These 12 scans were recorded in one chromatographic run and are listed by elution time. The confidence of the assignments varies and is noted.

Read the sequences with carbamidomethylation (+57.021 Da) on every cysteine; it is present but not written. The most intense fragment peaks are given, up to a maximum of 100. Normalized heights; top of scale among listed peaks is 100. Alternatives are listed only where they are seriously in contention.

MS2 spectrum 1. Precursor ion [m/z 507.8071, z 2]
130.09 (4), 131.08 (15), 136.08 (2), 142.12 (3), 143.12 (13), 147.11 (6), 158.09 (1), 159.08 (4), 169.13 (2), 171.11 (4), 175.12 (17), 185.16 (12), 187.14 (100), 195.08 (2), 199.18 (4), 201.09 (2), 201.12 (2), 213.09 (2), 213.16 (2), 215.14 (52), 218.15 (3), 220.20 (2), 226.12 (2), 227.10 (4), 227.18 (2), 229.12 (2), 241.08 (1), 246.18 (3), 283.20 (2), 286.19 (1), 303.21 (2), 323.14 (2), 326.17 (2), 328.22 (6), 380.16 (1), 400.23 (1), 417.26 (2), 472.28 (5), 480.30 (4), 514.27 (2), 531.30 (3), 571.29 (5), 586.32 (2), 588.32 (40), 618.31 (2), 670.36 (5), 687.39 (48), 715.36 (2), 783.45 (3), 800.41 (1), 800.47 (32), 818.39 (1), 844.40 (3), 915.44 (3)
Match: unassigned

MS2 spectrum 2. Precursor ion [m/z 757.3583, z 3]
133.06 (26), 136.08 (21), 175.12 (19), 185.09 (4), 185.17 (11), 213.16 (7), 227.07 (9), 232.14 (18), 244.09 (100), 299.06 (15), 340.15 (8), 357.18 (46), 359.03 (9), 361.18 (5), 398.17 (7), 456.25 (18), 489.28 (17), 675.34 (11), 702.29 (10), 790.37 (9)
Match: DQLVIPDGQEEQQDADKEGR (fairly high)
Bond coverage: 9 of 19
Explained peaks: y1 175.12, int LV-CO 185.17, int LV 213.16, b2-NH3 227.07, y2 232.14, b2 244.09, b3-NH3 340.15, b3 357.18, y3 361.18, int PDGQ 398.17, b4 456.25, y4 489.28, y6 675.34, y7 790.37

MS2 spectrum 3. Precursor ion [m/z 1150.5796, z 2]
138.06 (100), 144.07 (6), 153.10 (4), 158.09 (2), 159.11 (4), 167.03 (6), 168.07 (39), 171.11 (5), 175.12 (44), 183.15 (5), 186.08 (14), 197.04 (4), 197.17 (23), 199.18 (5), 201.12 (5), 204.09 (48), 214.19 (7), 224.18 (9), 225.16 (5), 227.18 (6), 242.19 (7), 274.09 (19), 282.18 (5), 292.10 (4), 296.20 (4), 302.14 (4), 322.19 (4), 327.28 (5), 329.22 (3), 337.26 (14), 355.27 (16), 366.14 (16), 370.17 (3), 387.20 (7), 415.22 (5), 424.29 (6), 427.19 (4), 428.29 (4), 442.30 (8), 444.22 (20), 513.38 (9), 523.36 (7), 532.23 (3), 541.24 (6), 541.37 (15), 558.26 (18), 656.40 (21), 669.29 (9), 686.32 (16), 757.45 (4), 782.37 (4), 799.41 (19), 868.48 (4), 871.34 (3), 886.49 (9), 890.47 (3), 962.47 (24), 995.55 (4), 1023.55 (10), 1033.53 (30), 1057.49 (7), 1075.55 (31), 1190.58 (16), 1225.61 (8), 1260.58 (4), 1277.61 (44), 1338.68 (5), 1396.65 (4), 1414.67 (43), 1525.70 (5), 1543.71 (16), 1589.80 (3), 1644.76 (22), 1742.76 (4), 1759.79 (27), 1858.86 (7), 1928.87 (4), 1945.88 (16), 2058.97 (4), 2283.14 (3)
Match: KLISVDTEHSDIYLQNGPDR (high)
Bond coverage: 17 of 19
Explained peaks: y1-NH3 158.09, y1 175.12, int LI-CO 199.18, int IS 201.12, a2 214.19, b2-H2O 224.18, b2-NH3 225.16, int LI 227.18, b2 242.19, int SVD 302.14, a3 327.28, b3-H2O 337.26, b3 355.27, y3-NH3 370.17, y3 387.20, int ISVD 415.22, b4-H2O 424.29, y4-NH3 427.19, b4 442.30, y4 444.22, a5 513.38, b5-H2O 523.36, y5-NH3 541.24, b5 541.37, y5 558.26, b6 656.40, y6-NH3 669.29, y6 686.32, b7 757.45, y7 799.41, b8-H2O 868.48, b8 886.49, y8 962.47, a9 995.55, b9 1023.55, y9 1075.55, y10 1190.58, b11 1225.61, y11-NH3 1260.58, y11 1277.61, b12 1338.68, y12-H2O 1396.65, y12 1414.67, y13-H2O 1525.70, y13 1543.71, y14 1644.76, y15-NH3 1742.76, y15 1759.79, y16 1858.86, y17-NH3 1928.87, y17 1945.88, y18 2058.97

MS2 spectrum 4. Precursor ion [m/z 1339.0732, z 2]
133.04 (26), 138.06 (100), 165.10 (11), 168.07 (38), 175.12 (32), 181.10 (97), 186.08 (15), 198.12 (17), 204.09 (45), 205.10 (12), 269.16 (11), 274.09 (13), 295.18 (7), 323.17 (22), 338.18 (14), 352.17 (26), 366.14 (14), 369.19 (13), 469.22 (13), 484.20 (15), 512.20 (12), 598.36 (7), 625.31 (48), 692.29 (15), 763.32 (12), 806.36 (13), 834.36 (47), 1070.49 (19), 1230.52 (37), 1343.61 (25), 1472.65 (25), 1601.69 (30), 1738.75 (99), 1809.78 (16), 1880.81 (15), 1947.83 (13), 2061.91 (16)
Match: not identified

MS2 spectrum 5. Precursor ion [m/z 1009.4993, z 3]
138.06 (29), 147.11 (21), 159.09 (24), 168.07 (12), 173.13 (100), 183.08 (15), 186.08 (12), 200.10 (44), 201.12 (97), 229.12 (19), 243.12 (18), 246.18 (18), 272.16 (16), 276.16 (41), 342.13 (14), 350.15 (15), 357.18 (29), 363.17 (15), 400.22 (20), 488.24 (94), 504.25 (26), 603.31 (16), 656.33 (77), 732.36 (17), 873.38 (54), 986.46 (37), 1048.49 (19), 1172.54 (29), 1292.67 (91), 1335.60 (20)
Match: (pyro)-QVDTVRPPYPRSIAQYWLGCPAPDEK (fairly high)
Bond coverage: 9 of 25
Explained peaks: y1 147.11, immonium W 159.09, int TV-CO 173.13, int AQ 200.10, int TV 201.12, int SIA 272.16, y2 276.16, int PDE 342.13, int YW 350.15, int AQY 363.17, int SIAQ 400.22, y4 488.24, y6 656.33, y8 873.38, y9 986.46, y10 1172.54, b11 1292.67, y11 1335.60

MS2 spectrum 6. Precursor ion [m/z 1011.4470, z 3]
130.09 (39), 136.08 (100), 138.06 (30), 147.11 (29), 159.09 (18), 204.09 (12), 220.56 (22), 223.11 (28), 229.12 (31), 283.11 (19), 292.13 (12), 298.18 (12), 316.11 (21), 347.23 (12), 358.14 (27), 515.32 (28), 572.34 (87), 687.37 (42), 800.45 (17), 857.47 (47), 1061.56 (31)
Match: LDSYQYGEEVM(ox)YSCTEGFGIDGPASIK (fairly high)
Bond coverage: 9 of 26
Explained peaks: y1-NH3 130.09, immonium Y 136.08, y1 147.11, b2 229.12, int YQ 292.13, int GEE 316.11, y3 347.23, y5 515.32, y6 572.34, y7 687.37, y8 800.45, y9 857.47, y11 1061.56

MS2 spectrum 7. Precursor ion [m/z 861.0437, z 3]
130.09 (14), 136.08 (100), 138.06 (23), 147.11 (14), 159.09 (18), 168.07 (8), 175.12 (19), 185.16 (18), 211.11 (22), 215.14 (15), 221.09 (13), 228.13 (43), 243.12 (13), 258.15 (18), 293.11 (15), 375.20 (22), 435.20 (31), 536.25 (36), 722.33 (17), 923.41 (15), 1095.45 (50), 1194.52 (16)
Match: VQFFCNEGYELVGDNSWTCQK (fairly high)
Bond coverage: 9 of 20
Explained peaks: y1-NH3 130.09, immonium Y 136.08, y1 147.11, immonium W 159.09, b2-NH3 211.11, int GY 221.09, b2 228.13, y2-NH3 258.15, int YE 293.11, b3 375.20, y3 435.20, y4 536.25, y5 722.33, y7 923.41, y9 1095.45, y10 1194.52

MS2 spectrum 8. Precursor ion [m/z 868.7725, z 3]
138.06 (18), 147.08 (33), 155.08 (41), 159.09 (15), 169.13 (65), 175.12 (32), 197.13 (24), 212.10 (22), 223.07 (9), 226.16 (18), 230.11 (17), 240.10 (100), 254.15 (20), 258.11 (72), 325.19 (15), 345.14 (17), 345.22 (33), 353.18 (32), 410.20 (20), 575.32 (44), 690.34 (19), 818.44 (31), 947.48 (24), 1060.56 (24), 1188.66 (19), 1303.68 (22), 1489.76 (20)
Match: EQLGPVTQDFWDKLEKDTEGLR (high)
Bond coverage: 11 of 21
Explained peaks: int GP 155.08, immonium W 159.09, int PV-CO 169.13, y1 175.12, int PV 197.13, a2 230.11, b2-H2O 240.10, int GPV 254.15, b2 258.11, int TQD 345.14, y3 345.22, b3-H2O 353.18, b4-H2O 410.20, y5 575.32, y6 690.34, y7 818.44, y8 947.48, y9 1060.56, y10 1188.66, y11 1303.68, y12 1489.76

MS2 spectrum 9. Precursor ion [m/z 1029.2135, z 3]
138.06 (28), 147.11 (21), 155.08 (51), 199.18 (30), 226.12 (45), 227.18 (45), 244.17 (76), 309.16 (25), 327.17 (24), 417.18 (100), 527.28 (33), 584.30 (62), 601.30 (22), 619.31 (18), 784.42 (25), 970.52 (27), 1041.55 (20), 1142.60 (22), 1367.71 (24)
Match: LLLPGTYTVTATAPGFDPQTASVTVGPGEPK (fairly high)
Bond coverage: 10 of 30
Explained peaks: y1 147.11, int PG 155.08, a2 199.18, int PQ 226.12, b2 227.18, y2 244.17, int PQT-H2O 309.16, int PQT 327.17, int PGFD 417.18, y5 527.28, y6 584.30, int PGTYTV 619.31, y8 784.42, y10 970.52, y11 1041.55, y12 1142.60, y14 1367.71

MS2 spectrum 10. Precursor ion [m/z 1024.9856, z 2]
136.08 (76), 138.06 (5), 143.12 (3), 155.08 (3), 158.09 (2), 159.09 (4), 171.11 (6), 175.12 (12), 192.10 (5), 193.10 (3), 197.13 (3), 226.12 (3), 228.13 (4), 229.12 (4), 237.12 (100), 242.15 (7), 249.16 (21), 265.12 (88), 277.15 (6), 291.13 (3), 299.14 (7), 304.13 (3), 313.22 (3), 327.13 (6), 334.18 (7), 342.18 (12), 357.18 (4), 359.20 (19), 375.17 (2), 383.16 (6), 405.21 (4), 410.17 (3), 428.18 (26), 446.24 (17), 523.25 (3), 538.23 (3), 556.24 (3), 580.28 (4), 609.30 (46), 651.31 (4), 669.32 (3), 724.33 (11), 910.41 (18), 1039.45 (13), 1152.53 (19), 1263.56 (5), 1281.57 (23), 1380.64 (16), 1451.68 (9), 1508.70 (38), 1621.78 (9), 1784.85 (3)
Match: TYYIGAVELEWDYSPSR (high)
Bond coverage: 14 of 16
Explained peaks: immonium Y 136.08, int IG-CO 143.12, y1-NH3 158.09, immonium W 159.09, int IG 171.11, y1 175.12, int GAV 228.13, int VE 229.12, a2 237.12, int IGA 242.15, int YI-CO 249.16, b2 265.12, int YI 277.15, int YY-CO 299.14, int YY 327.13, int YIG 334.18, y3-NH3 342.18, int GAVE 357.18, y3 359.20, int YIGA 405.21, b3-H2O 410.17, b3 428.18, y4 446.24, b4-H2O 523.25, b5-H2O 580.28, y5 609.30, b6-H2O 651.31, b6 669.32, y6 724.33, y7 910.41, y8 1039.45, y9 1152.53, y10-H2O 1263.56, y10 1281.57, y11 1380.64, y12 1451.68, y13 1508.70, y14 1621.78, y15 1784.85

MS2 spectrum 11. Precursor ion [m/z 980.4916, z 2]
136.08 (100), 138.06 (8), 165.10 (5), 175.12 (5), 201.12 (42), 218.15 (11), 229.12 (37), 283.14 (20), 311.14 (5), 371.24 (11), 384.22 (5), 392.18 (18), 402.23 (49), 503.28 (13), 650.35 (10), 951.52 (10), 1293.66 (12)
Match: DIYFQGGDITTVFTPSAK (fairly high)
Bond coverage: 8 of 17
Explained peaks: immonium Y 136.08, a2 201.12, y2 218.15, b2 229.12, int YF-CO 283.14, int YF 311.14, y4-H2O 384.22, b3 392.18, y4 402.23, y5 503.28, y6 650.35, y9 951.52, y13 1293.66

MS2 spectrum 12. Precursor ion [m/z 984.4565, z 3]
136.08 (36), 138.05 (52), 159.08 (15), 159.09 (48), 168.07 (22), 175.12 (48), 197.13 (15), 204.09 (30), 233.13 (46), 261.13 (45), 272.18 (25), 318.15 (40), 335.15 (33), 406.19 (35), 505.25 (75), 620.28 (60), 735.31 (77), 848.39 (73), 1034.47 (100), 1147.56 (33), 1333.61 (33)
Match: M(ox)LGYSTGTAITSFGGGTGEIWLDDVACR (fairly high)
Bond coverage: 12 of 27
Explained peaks: immonium Y 136.08, int TG 159.08, immonium W 159.09, y1 175.12, b2-CH4SO 197.13, a2 233.13, b2 261.13, b3 318.15, y2 335.15, y3 406.19, y4 505.25, y5 620.28, y6 735.31, y7 848.39, y8 1034.47, y9 1147.56, y11 1333.61

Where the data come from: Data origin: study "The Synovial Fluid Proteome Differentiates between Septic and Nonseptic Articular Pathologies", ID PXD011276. The analysed material came from Equus caballus. Conditions of this sample: material: synovial fluid; health: osteochondrosis; extract: ProteoMiner low-abundance protein enrichment, on-bead tryptic digest. The proteins had been digested by trypsin. Spectrometer: Q Exactive.